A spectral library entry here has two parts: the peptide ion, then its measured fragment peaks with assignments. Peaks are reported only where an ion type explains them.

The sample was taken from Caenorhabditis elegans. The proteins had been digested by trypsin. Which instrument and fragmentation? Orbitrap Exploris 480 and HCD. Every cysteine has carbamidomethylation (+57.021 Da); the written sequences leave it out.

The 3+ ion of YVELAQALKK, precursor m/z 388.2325
(129.102,19%) (y1-H2O)
(130.086,4%) (y1-NH3)
(136.075,100%) (Y immonium)
(147.112,8%) (y1)
(200.103,4%) (internal AQ)
(201.122,11%) (internal VE-CO)
(215.138,18%) (internal EL-CO)
(229.117,12%) (internal VE)
(235.143,47%) (a2)
(242.187,3%) (internal LK)
(243.133,5%) (internal EL)
(263.138,7%) (b2)
(271.139,4%) (internal AQA)
(275.206,12%) (y2)
(313.186,4%) (internal LAQ)
(329.716,7%) (y6++)
(384.223,3%) (internal LAQA)
(386.255,5%) (y7++)
(392.178,4%) (b3)
(441.771,23%) (y8-H2O++)
(450.779,8%) (y8++)
(459.327,13%) (y4)
(500.310,4%) (y9++)
(570.357,7%) (y5-NH3)
(587.384,8%) (y5)
(658.422,22%) (y6)
(754.473,3%) (y7-NH3)
(771.505,10%) (y7)
(900.547,4%) (y8)
Posterior probability: 0.99

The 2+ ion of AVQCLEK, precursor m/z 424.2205
(129.102,31%) (y1-H2O)
(130.086,11%) (y1-NH3)
(143.117,100%) (a2)
(147.112,20%) (y1)
(171.112,24%) (b2)
(246.126,9%) (internal CL-CO)
(258.145,6%) (y2-H2O)
(274.121,13%) (internal CL)
(276.153,9%) (y2)
(289.095,4%) (internal QC)
(330.162,6%) (y5-H2O++)
(339.166,5%) (y5++)
(388.701,4%) (y6++)
(389.237,6%) (y3)
(549.268,17%) (y4)
(659.315,17%) (y5-H2O)
(660.302,34%) (y5-NH3)
(677.326,50%) (y5)
(776.395,6%) (y6)
Posterior probability: 0.99

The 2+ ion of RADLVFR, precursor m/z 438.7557
(120.080,31%) (F immonium)
(157.107,7%) (y1-H2O)
(158.091,13%) (y1-NH3)
(175.118,53%) (y1)
(185.164,100%) (internal LV-CO)
(213.158,20%) (internal LV)
(305.160,19%) (y2-NH3)
(343.171,31%) (b3)
(429.746,6%) (p-H2O++)
(430.241,85%) (p-NH3++)
(456.254,20%) (b4)
(527.329,5%) (a5)
(534.337,32%) (y4)
(538.292,7%) (b5-NH3)
(555.324,35%) (b5)
(649.360,11%) (y5)
(674.398,15%) (a6)
(702.396,19%) (b6)
(720.395,21%) (y6)
Posterior probability: 0.99

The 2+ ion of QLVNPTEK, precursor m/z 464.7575
(129.101,100%) (y1-H2O)
(130.086,35%) (y1-NH3)
(147.112,55%) (y1)
(214.153,11%) (a2)
(224.139,10%) (b2-H2O)
(324.191,7%) (b3-NH3)
(437.248,10%) (b4-H2O)
(455.750,38%) (p-H2O++)
(474.253,33%) (y4)
(588.295,18%) (y5)
(687.364,19%) (y6)
Posterior probability: 0.99